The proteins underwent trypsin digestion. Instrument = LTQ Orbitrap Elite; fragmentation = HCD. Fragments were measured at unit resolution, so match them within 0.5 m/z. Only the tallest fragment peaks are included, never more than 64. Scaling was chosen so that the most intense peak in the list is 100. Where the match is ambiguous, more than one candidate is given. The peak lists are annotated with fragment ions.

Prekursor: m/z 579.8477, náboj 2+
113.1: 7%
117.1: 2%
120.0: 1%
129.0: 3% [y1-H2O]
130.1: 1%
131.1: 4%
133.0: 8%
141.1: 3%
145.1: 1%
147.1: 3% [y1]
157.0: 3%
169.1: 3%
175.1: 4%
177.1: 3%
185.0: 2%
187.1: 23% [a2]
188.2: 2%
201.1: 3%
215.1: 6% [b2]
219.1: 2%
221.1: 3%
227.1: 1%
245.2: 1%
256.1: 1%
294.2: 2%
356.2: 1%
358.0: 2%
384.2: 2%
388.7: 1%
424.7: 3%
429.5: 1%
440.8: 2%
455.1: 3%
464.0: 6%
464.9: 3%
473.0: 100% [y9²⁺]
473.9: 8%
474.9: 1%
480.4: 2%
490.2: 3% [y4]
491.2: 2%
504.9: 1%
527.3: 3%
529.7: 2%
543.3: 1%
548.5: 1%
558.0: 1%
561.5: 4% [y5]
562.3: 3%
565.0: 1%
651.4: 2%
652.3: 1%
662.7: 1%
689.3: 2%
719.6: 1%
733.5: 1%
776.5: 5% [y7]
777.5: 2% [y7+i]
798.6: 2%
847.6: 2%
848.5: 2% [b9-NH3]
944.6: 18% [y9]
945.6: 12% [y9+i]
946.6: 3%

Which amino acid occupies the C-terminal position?
Lysine, symbol K.

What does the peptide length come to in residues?
11 amino acid residues.

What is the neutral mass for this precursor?
M = (m/z − 1.00728) × 2 = 1157.681 Da.

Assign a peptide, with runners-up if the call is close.
- TIPASKAPVFK (prob. 99%)

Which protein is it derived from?
Histone family protein DNA-binding protein (Ccel_2424, B8I5L8, Ruminiclostridium cellulolyticum), residues 70 to 80.

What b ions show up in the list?
b2.

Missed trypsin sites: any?
n = 1; after K6.